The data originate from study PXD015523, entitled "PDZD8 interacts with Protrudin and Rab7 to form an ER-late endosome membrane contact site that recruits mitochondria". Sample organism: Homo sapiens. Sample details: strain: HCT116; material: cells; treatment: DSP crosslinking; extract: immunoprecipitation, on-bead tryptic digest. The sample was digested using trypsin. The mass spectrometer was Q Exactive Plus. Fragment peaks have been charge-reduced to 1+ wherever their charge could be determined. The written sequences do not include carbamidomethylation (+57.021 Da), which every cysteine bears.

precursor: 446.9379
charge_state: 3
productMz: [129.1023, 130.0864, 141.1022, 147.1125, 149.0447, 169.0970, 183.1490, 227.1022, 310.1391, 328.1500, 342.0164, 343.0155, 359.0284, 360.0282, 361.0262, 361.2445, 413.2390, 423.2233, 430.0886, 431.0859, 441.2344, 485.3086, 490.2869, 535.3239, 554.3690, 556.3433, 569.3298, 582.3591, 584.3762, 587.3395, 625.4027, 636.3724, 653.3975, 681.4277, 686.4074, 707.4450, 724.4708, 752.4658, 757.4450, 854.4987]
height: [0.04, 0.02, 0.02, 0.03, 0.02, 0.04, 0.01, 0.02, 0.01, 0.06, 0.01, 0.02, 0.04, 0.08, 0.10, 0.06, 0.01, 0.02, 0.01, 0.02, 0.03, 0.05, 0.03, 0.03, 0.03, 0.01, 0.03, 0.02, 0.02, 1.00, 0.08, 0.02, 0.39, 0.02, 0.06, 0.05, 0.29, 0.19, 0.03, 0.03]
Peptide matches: {"KKEVPAVPETLK": 0.99}
Modified residues: none
Formula: C61H107N15O18
Matched intensity: 84%
Backbone bonds with an ion: 8 of 11
Species: Homo sapiens
Precursor neutral mass: 1337.792 Da
Stretches of unproven order: E3-V4, T10-L11
Identified fragments: 129.1023 is b2²⁺, 130.0864 is y1-NH3, 141.1022 is internal-PA-CO, 147.1125 is y1, 169.0970 is internal-PA, 227.1022 is internal-PE, 310.1391 is internal-PET-H2O, 328.1500 is internal-PET, 361.2445 is y3, 441.2344 is internal-PETL, 485.3086 is b4, 490.2869 is y4, 554.3690 is a5, 569.3298 is y5-H2O, 582.3591 is b5, 587.3395 is y5, 625.4027 is a6, 636.3724 is b6-NH3, 653.3975 is b6, 686.4074 is y6, 724.4708 is a7, 752.4658 is b7, 757.4450 is y7, 854.4987 is y8